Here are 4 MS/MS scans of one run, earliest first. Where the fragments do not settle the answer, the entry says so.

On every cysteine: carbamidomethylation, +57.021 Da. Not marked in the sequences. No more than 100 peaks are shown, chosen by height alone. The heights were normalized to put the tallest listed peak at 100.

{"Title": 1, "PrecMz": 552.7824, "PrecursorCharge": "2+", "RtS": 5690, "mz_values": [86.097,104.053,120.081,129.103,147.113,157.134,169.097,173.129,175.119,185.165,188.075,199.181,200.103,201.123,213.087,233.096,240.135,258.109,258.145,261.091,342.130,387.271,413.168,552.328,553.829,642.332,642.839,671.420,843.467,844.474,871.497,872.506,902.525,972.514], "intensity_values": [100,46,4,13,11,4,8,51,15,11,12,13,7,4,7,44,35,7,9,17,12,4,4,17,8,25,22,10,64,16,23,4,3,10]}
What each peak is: immonium L/I = 86.097, immonium M = 104.053, y1 = 175.119, a2 = 233.096, b2 = 261.091, y3 = 387.271, y6 = 671.420, y8 = 843.467, y8 isotope = 844.474, y9 = 972.514
Possible identities:
- MEGDNGLLVR via the M+1 peak: 0.99

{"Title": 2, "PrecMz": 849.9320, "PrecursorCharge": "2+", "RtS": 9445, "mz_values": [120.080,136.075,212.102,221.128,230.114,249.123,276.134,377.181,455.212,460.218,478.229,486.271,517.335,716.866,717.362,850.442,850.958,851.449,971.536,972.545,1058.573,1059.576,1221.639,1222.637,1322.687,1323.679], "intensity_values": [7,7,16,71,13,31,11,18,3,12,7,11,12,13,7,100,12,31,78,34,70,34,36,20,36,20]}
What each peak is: immonium F = 120.080, immonium Y = 136.075, int. QT-H2O = 212.102, a2 = 221.128, int. QT = 230.114, b2 = 249.123, int. FQ = 276.134, b3 = 377.181, int. PQ[Deamidated]ID = 455.212, b4-H2O = 460.218, b4 = 478.229, y9++ = 486.271, y5 = 517.335, y13-H2O++ = 716.866, y13-H2O++ isotope = 717.362, y9 = 971.536, y9 isotope = 972.545, y10 = 1058.573, y10 isotope = 1059.576, y11 = 1221.639, y11 isotope = 1222.637, y12 = 1322.687
Possible identities:
- TFQTYSPQ[Deamidated]IDSLAVK: 0.85

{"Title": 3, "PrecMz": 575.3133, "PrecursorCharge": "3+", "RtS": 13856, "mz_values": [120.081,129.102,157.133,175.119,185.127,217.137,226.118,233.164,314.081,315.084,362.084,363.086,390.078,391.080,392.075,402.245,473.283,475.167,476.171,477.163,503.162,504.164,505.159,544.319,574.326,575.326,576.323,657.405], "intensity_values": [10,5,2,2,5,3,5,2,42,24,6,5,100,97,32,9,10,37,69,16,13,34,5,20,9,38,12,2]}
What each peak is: y1 = 175.119, y4 = 402.245, y5 = 473.283, y6 = 544.319, y7 = 657.405
Possible identities:
- EEDILPLADALAAGGIR: 0.90

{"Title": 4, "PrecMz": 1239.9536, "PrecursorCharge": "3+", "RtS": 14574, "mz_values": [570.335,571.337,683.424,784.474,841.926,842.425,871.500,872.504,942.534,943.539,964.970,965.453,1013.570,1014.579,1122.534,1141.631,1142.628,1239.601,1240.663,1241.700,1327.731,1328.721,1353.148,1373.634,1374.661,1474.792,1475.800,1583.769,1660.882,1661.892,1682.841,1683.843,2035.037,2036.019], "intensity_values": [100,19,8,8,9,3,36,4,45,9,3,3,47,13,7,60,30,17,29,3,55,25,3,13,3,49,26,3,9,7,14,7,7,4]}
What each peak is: y6 = 570.335, y6 isotope = 571.337, y7 = 683.424, y8 = 784.474, b15++ = 841.926, b15++ isotope = 842.425, y9 = 871.500, y9 isotope = 872.504, y10 = 942.534, y10 isotope = 943.539, b17++ = 964.970, y11 = 1013.570, y11 isotope = 1014.579, y12 = 1141.631, y12 isotope = 1142.628, y14 = 1327.731, b12 = 1373.634, y15 = 1474.792, y15 isotope = 1475.800, b14 = 1583.769, y16 = 1660.882, y16 isotope = 1661.892, b15 = 1682.841, b15 isotope = 1683.843, y19 = 2035.037
Possible identities:
- ALEAFAEHFKDNPLVMDQWFSVQAASTLPGGLAR via the M+1 peak: 0.75
- ALEAFAEHFKDNPLVMDQ[Deamidated]WFSVQAASTLPGGLAR: 0.15
The 1 Da shift has two readings: isotope or deamidation.

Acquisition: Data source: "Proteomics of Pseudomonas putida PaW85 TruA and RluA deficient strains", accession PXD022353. Organism: Pseudomonas putida KT2440. Sample conditions: strain: PaW85 (KT2440 isogenic); material: whole cells; genotype: rluA deletion; medium: M9 glucose + casamino acids; time: mid-log phase. Proteolysis was carried out with trypsin. Instrument = LTQ Orbitrap XL.